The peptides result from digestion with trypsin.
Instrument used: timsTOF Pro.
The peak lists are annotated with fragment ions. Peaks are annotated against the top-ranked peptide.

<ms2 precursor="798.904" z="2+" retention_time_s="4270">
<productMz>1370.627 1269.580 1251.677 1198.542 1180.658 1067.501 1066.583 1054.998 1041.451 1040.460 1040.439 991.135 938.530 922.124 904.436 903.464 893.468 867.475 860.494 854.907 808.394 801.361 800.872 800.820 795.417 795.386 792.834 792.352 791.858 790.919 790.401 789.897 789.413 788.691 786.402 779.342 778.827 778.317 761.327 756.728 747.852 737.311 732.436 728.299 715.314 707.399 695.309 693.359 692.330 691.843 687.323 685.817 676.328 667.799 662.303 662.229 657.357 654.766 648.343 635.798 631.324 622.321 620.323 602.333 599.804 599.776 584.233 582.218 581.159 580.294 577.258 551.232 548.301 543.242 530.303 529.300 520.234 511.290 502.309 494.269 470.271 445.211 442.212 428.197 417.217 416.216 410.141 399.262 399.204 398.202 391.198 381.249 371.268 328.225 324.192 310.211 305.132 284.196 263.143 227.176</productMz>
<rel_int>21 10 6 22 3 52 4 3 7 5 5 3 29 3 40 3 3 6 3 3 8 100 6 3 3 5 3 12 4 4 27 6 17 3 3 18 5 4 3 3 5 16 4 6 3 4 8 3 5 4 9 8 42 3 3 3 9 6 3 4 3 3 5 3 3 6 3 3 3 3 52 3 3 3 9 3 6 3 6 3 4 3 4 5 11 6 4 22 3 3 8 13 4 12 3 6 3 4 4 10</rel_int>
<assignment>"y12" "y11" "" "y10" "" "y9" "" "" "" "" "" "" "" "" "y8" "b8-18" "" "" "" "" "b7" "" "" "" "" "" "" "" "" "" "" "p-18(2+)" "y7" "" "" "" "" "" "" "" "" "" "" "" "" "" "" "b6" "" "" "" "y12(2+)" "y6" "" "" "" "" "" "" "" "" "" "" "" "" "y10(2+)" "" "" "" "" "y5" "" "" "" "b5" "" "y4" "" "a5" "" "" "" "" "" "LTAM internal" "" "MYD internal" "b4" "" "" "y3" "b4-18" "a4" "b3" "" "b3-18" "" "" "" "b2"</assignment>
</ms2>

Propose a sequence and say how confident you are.
LLTAMYDLVGETDR
Estimated confidence: near certain

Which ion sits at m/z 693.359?
The peak at m/z 693.359 is b6: the first 6 residues (LLTAMY), charge 1+.